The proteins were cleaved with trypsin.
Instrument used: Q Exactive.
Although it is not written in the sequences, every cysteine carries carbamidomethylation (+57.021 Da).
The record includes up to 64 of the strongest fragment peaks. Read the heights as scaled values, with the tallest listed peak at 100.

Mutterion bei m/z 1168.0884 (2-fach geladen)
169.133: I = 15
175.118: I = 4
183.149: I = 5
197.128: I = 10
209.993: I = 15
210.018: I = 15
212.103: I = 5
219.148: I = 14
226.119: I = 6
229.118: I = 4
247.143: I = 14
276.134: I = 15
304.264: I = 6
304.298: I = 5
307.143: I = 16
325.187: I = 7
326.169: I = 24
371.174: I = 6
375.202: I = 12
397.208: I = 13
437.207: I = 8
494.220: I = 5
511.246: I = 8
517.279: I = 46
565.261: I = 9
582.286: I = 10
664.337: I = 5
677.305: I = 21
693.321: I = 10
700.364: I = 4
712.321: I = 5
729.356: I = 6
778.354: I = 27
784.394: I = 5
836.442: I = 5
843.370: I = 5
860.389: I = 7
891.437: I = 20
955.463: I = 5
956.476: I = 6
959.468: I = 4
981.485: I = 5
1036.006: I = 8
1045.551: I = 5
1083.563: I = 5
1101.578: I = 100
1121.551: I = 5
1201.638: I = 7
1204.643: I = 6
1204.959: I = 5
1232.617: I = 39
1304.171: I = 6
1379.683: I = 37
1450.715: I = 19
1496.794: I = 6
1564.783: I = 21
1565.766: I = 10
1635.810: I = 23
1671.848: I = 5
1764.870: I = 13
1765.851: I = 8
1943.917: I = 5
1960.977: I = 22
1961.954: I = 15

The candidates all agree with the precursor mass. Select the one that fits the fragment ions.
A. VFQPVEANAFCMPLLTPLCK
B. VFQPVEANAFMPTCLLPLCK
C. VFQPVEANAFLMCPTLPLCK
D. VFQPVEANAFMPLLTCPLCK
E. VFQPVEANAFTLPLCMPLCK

Candidate D: VFQPVEANAFMPLLTCPLCK.

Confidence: 99%
Annotation: 307.143 [y2], 517.279 [y4], 677.305 [y5], 778.354 [y6], 891.437 [y7], 1101.578 [y9], 1232.617 [y10], 1379.683 [y11], 1450.715 [y12], 1564.783 [y13], 1635.810 [y14], 1764.870 [y15], 1960.977 [y17], 247.143 [b2], 375.202 [b3], 700.364 [b6], 956.476 [b9], 1083.563 [y9-H2O], 1943.917 [y17-NH3], 1036.006 [y18-H2O^2], 219.148 [a2], 169.133 [int PV-CO], 197.128 [int PV], 226.119 [int QP], 229.118 [int VE], 276.134 [int FQ], 325.187 [int QPV], 326.169 [int PVE], 371.174 [int CPL], 397.208 [int PVEA], 511.246 [int PVEAN], 582.286 [int PVEANA]